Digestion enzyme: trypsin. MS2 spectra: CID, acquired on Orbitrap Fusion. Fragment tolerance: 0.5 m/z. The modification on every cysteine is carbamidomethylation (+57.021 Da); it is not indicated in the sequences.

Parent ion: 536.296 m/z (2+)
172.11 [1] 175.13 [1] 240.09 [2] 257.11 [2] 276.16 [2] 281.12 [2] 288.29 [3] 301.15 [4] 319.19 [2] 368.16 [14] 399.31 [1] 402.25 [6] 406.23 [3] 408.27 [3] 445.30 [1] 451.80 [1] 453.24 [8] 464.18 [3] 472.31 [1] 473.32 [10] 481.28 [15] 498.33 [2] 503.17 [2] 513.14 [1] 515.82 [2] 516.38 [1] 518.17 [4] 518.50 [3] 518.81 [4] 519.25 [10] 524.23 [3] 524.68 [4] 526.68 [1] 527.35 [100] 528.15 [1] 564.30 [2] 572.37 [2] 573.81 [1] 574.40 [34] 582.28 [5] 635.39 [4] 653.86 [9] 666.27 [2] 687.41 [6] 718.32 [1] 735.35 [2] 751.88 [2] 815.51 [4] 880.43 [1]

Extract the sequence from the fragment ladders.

The precursor is at m/z 536.296, its charge is 2+, and its neutral mass is 1070.577 Da.

Here is the y series, read from the C-terminus and starting from water plus a proton (19.018):
y2 288.29: +269.27 = perhaps L/I + R (order unknown)
y3 402.25: +113.96 = N
y4 473.32: +71.07 = A
y5 574.40: +101.08 = T
y6 687.41: +113.01 = L/I
y7 815.51: +128.10 = K/Q
Going from the last y ion to the whole peptide (MH+): 256.07 = perhaps K/Q + K/Q

Partial sequence: [256.07 Da](K/Q)LTAN[269.27 Da]. L = Leu or Ile.

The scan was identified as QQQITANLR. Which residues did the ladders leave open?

QQ weighs 256.117, for the gap of 256.07.
LR weighs 269.185, for the gap of 269.27.
Total: 1070.583 Da calculated, 1070.577 Da from the precursor.

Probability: 99%
Matched peaks:
| m/z | ion |
|---|---|
| 288.29 | y2 |
| 402.25 | y3 |
| 473.32 | y4 |
| 574.40 | y5 |
| 687.41 | y6 |
| 815.51 | y7 |
| 408.27 | y7^2 |
| 368.16 | b3-NH3 |
| 481.28 | b4-NH3 |
| 582.28 | b5-NH3 |
| 527.35 | precursor-H2O^2 |